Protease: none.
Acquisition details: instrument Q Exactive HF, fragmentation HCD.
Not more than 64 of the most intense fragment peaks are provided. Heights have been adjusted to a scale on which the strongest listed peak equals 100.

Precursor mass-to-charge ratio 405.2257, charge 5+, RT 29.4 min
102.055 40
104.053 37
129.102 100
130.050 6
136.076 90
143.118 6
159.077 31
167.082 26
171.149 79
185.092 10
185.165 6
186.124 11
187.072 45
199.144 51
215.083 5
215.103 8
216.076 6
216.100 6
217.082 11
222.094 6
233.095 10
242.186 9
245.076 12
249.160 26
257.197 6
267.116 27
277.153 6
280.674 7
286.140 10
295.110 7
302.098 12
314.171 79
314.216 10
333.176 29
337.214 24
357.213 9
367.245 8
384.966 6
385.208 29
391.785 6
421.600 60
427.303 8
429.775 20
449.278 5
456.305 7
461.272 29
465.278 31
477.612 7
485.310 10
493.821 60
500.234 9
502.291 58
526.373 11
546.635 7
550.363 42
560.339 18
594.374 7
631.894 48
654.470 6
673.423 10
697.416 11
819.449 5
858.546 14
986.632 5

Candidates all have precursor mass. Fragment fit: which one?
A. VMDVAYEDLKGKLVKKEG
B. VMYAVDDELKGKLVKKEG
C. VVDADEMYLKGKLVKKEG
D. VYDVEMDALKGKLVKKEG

VVDADEMYLKGKLVKKEG (C).

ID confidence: very strong
Peak annotations: imm(E) (102.055) | imm(M) (104.053) | imm(Y) (136.076) | a2 (171.149) | KG internal (186.124) | y2-H2O (187.072) | b2 (199.144) | VD internal (215.103) | DE-CO internal (217.082) | LK internal (242.186) | DE internal (245.076) | YL-CO internal (249.160) | KK internal (257.197) | MY-CO internal (267.116) | YL internal (277.153) | y5++ (280.674) | VDA internal (286.140) | MY internal (295.110) | DAD internal (302.098) | b3 (314.171) | KGK internal (314.216) | y3 (333.176) | y6++ (337.214) | a4 (357.213) | y10+++ (367.245) | b4 (385.208) | y11+++ (421.600) | LKGK internal (427.303) | y8++ (429.775) | y4 (461.272) | y12+++ (465.278) | y9-NH3++ (485.310) | y9++ (493.821) | b5 (500.234) | y14+++ (546.635) | y10++ (550.363) | y5 (560.339) | y11++ (631.894) | y6 (673.423) | y12++ (697.416) | y14++ (819.449) | y8 (858.546) | y9 (986.632)